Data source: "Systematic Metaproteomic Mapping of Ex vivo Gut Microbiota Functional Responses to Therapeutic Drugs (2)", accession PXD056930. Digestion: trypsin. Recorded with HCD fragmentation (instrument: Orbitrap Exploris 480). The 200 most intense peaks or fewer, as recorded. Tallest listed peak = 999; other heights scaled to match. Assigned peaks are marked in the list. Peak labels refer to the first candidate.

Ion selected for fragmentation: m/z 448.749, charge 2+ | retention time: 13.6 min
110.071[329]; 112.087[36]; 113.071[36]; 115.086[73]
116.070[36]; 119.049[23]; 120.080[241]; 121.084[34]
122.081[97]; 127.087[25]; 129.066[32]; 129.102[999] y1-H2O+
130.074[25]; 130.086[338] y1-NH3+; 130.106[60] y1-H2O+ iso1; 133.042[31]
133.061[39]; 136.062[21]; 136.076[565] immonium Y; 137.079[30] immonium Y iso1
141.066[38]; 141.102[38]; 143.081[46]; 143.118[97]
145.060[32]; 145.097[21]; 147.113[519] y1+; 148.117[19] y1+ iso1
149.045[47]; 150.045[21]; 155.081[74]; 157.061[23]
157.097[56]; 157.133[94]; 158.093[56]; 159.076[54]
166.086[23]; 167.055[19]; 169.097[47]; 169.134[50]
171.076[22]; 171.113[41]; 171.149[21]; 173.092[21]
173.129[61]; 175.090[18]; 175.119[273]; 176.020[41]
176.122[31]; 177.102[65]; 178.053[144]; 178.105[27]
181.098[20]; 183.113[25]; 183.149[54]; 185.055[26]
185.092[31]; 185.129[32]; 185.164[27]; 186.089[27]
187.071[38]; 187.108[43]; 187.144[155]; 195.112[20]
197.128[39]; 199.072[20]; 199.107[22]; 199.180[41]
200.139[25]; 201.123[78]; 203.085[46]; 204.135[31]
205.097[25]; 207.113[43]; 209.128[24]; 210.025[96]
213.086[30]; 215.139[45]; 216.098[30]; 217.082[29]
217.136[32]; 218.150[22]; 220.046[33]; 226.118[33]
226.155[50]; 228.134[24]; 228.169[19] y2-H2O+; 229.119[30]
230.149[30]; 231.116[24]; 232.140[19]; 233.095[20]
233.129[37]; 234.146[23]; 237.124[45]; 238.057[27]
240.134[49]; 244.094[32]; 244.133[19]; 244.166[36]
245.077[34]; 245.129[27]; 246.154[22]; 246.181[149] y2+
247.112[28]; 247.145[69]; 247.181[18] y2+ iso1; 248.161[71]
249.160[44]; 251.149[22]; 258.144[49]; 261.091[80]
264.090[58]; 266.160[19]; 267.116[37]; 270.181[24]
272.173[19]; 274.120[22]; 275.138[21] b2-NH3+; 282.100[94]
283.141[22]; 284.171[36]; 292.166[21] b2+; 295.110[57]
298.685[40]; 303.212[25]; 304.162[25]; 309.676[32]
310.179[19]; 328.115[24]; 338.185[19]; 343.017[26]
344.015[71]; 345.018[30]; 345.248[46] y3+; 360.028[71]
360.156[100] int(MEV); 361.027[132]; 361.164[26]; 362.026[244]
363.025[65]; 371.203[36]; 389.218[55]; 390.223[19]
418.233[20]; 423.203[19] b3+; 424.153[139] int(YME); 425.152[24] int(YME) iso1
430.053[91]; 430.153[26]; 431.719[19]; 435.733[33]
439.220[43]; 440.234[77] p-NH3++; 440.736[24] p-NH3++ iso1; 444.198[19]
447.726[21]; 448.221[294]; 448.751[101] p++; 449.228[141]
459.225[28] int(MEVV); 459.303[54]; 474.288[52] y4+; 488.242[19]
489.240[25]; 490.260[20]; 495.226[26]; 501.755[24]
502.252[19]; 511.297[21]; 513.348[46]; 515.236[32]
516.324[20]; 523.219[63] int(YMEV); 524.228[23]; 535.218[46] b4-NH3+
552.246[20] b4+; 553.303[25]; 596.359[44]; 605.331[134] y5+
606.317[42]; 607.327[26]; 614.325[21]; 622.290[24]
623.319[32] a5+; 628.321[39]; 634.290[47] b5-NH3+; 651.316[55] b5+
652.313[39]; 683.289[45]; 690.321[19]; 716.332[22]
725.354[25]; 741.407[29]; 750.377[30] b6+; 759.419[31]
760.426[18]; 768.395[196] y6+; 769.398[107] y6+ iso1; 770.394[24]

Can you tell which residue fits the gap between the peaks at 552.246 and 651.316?
The distance between the peaks is 99.070, which fits the residue mass of valine (V), 99.068.

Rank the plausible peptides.
KYMEVVK
Probability: 0.99
Next best: none in contention

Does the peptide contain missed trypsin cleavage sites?
Missed cleavages: 1; C-terminal to K1.